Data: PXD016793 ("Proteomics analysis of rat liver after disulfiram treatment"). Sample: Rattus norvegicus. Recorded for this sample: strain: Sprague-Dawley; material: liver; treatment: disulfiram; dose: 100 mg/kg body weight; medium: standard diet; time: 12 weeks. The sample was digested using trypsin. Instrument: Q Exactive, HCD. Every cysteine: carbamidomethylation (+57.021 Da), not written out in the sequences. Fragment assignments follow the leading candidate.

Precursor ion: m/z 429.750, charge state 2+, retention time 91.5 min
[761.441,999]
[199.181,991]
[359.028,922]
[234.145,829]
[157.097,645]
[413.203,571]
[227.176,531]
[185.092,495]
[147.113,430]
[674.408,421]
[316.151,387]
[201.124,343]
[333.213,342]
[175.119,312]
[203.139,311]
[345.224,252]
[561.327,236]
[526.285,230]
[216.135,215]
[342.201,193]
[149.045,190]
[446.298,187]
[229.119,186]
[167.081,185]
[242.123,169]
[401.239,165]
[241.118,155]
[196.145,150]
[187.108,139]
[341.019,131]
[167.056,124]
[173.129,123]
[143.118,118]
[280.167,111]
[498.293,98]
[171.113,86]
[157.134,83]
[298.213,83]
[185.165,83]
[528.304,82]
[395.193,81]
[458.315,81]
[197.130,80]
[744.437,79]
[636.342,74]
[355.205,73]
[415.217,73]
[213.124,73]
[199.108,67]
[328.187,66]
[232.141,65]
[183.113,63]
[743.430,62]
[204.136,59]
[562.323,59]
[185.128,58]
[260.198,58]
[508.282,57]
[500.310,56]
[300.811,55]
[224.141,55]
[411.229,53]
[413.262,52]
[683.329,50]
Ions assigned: 147.113 [y1 +K]; 234.145 [y2 +S]; 333.213 [y3 +V]; 446.298 [y4 +I]; 561.327 [y5 +D]; 674.408 [y6 +L]; 761.441 [y7 +S]; 185.092 [b2 +PS]; 413.203 [b4 +LD]; 526.285 [b5 +I]; 216.135 [y2-H2O]; 743.430 [y7-H2O]; 167.081 [b2-H2O]; 280.167 [b3-H2O]; 395.193 [b4-H2O]; 508.282 [b5-H2O]; 157.097 [a2]; 498.293 [a5]; 173.129 [internal SL-CO]; 183.113 [internal SL-H2O]; 187.108 [internal VS]; 201.124 [internal SL]; 229.119 [internal LD]; 316.151 [internal SLD]; 328.187 [internal DIV]; 342.201 [internal LDI]; 415.217 [internal DIVS]
Putative IDs:
#1 PSLDIVSK [0.99]
Mods: none | Formula: C38H67N9O13 | Monoisotopic mass: 857.4858 Da | Share of listed intensity explained: 56% | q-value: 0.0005 | Source protein: Ribosome-binding protein 1 (Rrbp1, F1M853) | Residues: 1153-1160 | Taxon: Rattus norvegicus | Neutral mass: 857.485 Da | Peptide ends: one end was not made by the enzyme | Order taken from the database: none